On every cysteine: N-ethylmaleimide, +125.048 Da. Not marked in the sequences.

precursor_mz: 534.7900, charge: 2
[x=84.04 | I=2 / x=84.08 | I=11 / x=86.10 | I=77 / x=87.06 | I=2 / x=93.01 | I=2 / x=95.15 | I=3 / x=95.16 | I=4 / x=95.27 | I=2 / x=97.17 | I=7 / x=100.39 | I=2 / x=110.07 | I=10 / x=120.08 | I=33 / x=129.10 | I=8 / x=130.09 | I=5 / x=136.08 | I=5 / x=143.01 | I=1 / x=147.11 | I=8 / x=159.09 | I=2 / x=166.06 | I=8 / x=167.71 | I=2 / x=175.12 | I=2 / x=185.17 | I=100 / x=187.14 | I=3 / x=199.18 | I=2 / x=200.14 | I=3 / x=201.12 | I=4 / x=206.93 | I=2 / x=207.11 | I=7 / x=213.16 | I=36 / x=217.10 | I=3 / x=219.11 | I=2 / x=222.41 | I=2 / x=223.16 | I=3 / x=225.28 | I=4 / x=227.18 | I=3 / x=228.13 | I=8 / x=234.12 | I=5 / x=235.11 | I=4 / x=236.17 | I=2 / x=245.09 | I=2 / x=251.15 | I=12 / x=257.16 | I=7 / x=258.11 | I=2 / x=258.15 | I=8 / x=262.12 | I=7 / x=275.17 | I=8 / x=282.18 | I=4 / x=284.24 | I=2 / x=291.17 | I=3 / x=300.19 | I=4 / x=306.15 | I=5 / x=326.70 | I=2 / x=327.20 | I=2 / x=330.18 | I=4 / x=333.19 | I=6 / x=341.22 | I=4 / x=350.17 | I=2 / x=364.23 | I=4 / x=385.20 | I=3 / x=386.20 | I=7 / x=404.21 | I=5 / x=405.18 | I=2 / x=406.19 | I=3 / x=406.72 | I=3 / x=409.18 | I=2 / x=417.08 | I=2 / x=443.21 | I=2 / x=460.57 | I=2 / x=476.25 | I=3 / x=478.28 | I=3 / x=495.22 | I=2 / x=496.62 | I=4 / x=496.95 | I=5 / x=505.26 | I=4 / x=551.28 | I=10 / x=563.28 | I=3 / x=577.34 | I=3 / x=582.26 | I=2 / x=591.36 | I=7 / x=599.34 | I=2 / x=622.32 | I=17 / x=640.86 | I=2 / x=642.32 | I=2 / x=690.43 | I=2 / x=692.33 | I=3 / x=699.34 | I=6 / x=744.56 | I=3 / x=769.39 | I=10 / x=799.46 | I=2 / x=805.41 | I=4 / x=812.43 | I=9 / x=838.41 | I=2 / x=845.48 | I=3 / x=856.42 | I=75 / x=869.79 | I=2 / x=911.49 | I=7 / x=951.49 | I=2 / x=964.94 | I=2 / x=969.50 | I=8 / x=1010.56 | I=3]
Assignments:
ion	m/z
y(1)	147.11
y(2)	275.17
y(3)	404.21
y(4)	551.28
y(5)	622.32
y(6)	769.39
y(6)^2	385.20
y(7)	856.42
y(8)	969.50
b(2)	213.16
b(3)	300.19
y(1)-H2O	129.10
y(1)-NH3	130.09
y(2)-H2O	257.16
y(2)-NH3	258.15
y(3)-H2O	386.20
y(7)-H2O	838.41
y(8)-H2O	951.49
y(8)-H2O^2	476.25
b(3)-H2O	282.18
a(2)	185.17
LS internal	201.12
SF-CO internal	207.11
SF-H2O internal	217.10
FA internal	219.11
SF internal	235.11
EQ internal	258.11
SFA internal	306.15
FEQ internal	405.18
FAFE internal	495.22
E-H2O immonium	84.04
K-NH3 immonium	84.08
L/I immonium	86.10
F immonium	120.08
Ranking: {"VLSFAFEQK": "99%"}
Modifications: none; Chemical formula: C51H77N11O14; Theoretical neutral mass: 1067.5651 Da; Mass error: +0.3 ppm; Bond coverage: 8 of 8; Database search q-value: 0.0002; Precursor neutral mass: 1067.565 Da; Order not fixed by the main ion series: none

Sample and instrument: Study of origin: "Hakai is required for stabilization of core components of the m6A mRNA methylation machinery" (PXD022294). The sample originates from Drosophila melanogaster. Recorded for this sample: strain: S2R+; material: cells; genotype: control knockdown (lacZ dsRNA). Protein cleavage by trypsin. Note that the data were acquired on Q Exactive Plus with HCD fragmentation.